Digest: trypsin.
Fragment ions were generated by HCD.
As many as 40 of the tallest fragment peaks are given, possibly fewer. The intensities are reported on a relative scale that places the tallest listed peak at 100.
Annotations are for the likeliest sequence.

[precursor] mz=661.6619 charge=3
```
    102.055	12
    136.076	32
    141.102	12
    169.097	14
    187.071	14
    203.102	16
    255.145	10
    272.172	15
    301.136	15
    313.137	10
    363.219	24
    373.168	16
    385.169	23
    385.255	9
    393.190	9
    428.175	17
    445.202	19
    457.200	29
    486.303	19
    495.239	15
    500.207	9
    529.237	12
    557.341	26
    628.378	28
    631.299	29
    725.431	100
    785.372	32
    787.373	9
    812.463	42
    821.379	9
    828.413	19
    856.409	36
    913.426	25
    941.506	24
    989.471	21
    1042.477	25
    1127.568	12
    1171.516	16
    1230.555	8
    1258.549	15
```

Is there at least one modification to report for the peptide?
Yes, this peptide carries carbamidomethylation on C4.

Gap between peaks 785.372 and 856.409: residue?
That is a gap of 71.037, so it matches alanine (A) (residue mass 71.037).

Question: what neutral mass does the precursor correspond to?
In daltons, 1981.964, from (m/z − 1.00728) × 3.

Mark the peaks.
Imm-E 102.055
int PA-CO 141.102
int PA 169.097
int GE 187.071
y2-NH3 255.145
y2 272.172
y7(2+) 363.219
int ESPA 385.169
y3 385.255
b8(2+) 393.190
y4 486.303
y5 557.341
y6 628.378
b6 631.299
y7 725.431
b8 785.372
y8 812.463
a9 828.413
b9 856.409
b10 913.426
y9 941.506
b11 1042.477
y11 1127.568
b12 1171.516
a13 1230.555
b13 1258.549

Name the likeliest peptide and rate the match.
RGLC[Carbamidomethyl]SGPGAGEESPAATLPR
Conf.: 99%

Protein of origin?
Membrane-associated progesterone receptor component 2 (Pgrmc2, Q80UU9), residues 72 to 91.